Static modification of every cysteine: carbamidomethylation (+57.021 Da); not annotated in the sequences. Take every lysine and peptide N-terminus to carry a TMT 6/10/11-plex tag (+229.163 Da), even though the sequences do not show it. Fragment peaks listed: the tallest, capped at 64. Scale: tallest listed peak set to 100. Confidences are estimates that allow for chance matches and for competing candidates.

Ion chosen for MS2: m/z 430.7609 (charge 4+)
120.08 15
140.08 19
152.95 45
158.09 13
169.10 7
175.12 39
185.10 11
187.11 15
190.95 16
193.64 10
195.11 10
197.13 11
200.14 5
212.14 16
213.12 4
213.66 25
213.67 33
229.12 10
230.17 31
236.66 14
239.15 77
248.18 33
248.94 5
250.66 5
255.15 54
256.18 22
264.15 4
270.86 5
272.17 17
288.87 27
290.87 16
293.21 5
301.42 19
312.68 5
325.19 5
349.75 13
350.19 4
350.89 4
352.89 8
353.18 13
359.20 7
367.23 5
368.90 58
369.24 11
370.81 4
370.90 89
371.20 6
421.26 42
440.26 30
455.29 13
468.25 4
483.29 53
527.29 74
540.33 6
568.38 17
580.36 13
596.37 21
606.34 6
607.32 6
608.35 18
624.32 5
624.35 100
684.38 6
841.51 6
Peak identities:
y1 +R	175.12
y2 +P	272.17
y3 +S	359.20
y5 +PA	527.29
y5^2	264.15
y6 +P	624.35
y6^2	312.68
y8^2 +VR	440.26
b1^2 +R	193.64
b2^2 +N	250.66
b5 +ILD	841.51
b5^2	421.26
y1-NH3	158.09
y2-NH3	255.15
y6-H2O	606.34
y6-NH3	607.32
b2-NH3	483.29
b3-NH3	596.37
b7-NH3^2	540.33
int(PPAS)	353.18
int(DVR)	371.20
intact tag	230.17
Proposed peptide: RNILDVRPPASPR
Certainty: confident, 99%
Also possible: none close
Modifications: only the fixed ones
Calculated mass: 1719.0107 Da
Precursor error: +2.2 ppm
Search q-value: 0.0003
Source protein: Coronin-6 (Coro6, Q920M5)
Neutral mass: 1719.014 Da

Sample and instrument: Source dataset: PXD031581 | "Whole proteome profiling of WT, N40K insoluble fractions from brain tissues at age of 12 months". The sample under study is from Mus musculus. The sample: run type: fraction series; material: hippocampus; time: 12 months of age; extract: RIPA-insoluble fraction (8 M urea, 2% SDS); tmt mix: wild type and N40K transgenic; fraction: 15. Enzymatic digestion was performed using trypsin. Instrument = Q Exactive HF; fragmentation = HCD.